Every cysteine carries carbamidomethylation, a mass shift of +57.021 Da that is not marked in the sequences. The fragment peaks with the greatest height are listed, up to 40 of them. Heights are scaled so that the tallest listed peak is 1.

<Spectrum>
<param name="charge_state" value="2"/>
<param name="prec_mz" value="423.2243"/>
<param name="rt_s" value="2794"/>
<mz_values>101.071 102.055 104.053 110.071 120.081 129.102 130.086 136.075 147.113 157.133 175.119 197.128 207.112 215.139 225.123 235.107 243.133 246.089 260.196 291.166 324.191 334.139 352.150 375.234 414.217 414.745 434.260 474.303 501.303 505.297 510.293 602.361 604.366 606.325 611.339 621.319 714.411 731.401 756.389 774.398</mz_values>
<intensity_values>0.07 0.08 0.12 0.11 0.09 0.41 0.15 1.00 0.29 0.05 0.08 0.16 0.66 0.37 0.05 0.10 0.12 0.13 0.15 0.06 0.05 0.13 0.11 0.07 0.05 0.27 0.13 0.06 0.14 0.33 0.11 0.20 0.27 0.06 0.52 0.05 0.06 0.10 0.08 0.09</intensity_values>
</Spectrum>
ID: AYTSYLK (confident)
Mods: none; Chemical formula: C40H60N8O12; Mass error: +1.2 ppm; Intensity explained: 54%; Bonds covered: 5 of 6
Annotated peaks: y(1)-H2O = 129.102 | y(1)-NH3 = 130.086 | immonium Y = 136.075 | y(1) = 147.113 | a(2) = 207.112 | b(2) = 235.107 | y(2) = 260.196 | internal YTS-H2O = 334.139 | internal YTS = 352.150 | precursor-H2O(2+) = 414.217 | y(4) = 510.293 | y(5) = 611.339 | y(6)-H2O = 756.389 | y(6) = 774.398

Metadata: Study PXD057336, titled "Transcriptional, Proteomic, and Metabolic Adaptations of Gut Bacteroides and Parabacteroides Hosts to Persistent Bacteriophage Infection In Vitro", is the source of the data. The digest was prepared with trypsin. Instrument: Orbitrap Exploris 480; fragmentation: HCD.